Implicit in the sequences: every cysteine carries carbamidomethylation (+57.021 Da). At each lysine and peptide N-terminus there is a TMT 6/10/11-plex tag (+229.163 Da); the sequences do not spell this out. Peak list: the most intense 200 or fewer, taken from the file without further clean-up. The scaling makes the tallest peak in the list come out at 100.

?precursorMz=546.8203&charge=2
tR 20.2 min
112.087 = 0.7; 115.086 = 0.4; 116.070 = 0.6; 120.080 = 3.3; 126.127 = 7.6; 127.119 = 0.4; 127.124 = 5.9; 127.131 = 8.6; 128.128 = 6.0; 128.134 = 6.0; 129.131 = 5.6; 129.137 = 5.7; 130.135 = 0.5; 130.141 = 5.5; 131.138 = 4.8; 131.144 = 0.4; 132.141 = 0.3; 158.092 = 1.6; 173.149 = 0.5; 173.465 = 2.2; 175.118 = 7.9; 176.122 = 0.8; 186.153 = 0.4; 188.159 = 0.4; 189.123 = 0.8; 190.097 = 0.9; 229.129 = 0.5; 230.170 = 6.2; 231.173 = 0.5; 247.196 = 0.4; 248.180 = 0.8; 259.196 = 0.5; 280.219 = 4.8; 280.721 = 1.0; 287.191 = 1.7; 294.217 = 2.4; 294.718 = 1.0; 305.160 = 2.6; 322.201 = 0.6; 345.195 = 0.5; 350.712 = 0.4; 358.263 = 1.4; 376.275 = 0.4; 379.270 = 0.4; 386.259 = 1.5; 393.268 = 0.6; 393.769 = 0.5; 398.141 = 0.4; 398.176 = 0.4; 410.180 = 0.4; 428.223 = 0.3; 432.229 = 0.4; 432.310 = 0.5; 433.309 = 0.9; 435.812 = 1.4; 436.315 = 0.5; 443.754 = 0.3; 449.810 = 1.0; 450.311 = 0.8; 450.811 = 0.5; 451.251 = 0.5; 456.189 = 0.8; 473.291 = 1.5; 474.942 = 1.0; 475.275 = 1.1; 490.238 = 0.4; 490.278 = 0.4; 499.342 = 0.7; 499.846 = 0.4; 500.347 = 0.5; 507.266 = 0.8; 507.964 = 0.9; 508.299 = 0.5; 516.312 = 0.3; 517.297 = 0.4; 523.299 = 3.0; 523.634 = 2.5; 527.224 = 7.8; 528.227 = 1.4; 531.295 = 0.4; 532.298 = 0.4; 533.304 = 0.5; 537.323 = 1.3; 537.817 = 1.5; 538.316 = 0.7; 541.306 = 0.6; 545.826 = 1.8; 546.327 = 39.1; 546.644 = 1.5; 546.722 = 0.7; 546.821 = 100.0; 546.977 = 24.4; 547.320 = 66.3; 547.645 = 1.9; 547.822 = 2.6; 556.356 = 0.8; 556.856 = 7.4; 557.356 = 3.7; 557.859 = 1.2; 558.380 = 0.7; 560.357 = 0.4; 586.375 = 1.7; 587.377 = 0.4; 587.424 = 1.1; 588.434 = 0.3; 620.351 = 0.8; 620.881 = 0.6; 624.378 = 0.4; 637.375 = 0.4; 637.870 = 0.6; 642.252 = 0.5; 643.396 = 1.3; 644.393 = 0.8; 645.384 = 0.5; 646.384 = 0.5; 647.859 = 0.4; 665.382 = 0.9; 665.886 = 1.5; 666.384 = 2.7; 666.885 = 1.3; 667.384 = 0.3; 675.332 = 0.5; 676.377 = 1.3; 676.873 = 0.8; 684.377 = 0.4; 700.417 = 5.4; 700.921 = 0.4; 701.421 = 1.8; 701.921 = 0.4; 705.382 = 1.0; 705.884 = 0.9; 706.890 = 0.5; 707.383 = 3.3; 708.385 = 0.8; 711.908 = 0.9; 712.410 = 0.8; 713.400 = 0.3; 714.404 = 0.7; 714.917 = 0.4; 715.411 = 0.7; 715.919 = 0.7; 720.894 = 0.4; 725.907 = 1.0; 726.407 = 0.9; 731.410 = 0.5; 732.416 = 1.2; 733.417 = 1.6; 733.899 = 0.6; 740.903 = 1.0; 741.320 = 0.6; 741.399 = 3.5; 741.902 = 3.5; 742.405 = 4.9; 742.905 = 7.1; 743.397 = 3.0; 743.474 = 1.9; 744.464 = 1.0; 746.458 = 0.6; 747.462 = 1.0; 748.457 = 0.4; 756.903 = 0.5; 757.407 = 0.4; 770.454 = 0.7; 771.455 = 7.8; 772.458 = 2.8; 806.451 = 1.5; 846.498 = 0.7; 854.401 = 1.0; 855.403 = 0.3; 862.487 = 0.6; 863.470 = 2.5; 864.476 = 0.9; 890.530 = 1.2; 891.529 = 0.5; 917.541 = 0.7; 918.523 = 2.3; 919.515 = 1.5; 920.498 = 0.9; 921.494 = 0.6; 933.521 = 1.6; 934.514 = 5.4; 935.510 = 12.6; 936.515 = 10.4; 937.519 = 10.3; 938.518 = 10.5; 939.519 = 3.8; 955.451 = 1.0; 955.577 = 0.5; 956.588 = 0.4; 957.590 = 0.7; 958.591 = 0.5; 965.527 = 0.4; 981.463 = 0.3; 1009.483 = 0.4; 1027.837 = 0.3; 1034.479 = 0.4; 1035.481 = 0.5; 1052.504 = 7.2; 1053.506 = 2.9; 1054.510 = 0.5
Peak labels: 175.12 = y1+ | 507.27 = y5+ | 620.35 = y6+ | 707.38 = y7+ | 806.45 = y8+ | 287.19 = b1+ | 386.26 = b2+ | 473.29 = b3+ | 586.38 = b4+ | 643.40 = b5+ | 700.42 = b6+ | 771.46 = b7+ | 918.52 = b8+ | 158.09 = y1-NH3+ | 305.16 = y2-NH3+ | 490.24 = y5-NH3+ | 259.20 = a1+ | 358.26 = a2+ | 558.38 = a4+ | 890.53 = a8+ | 537.82 = p-H2O++ | 546.82 = p++ | 112.09 = imm R-NH3 | 120.08 = imm F | 230.17 = tag ion | 126.13 = reporter ion | 127.12 = reporter ion | 127.12 = reporter ion | 127.13 = reporter ion | 128.13 = reporter ion | 128.13 = reporter ion | 129.13 = reporter ion | 129.14 = reporter ion | 130.14 = reporter ion | 130.14 = reporter ion | 131.14 = reporter ion | 131.14 = reporter ion | 132.14 = reporter ion M+1 | 176.12 = y1+ M+1 | 231.17 = tag ion M+1 | 538.32 = p-H2O++ M+1 | 547.32 = p++ M+1 | 547.82 = p++ M+2 | 587.38 = b4+ M+1 | 701.42 = b6+ M+1 | 708.39 = y7+ M+1 | 772.46 = b7+ M+1 | 891.53 = a8+ M+1
Best candidate: GVSLGGAFR [0.99]
Modifications: only the fixed ones | Chemical formula: C46[13C]4H82N13[15N]O13 | Precursor error: -2.7 ppm | Intensity explained: 51% | Bonds covered: 8 of 8 | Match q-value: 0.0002 | Source protein: Putative mitochondrial outer membrane beta-barrel protein (CTHT_0046540, G0S9N6) | Residues: 328-336 | Species: Chaetomium thermophilum | Neutral mass: 1091.626 Da | Residues whose order the peaks leave open: none

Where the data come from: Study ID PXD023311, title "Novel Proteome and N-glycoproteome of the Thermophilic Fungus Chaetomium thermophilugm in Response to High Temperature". The sample was sourced from Thermochaetoides thermophila. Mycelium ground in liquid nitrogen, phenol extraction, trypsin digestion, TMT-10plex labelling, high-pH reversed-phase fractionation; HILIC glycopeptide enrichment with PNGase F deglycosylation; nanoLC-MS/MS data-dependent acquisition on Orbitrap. Conditions of this sample: strain: CGMCC 3.17990; material: mycelium; medium: CCM medium; time: 3 days growth; temperature: 30, 50 and 55 °C mixed in one TMT set; fraction: 10. Cleaved with trypsin. Fragmentation: HCD; instrument: Q Exactive Plus.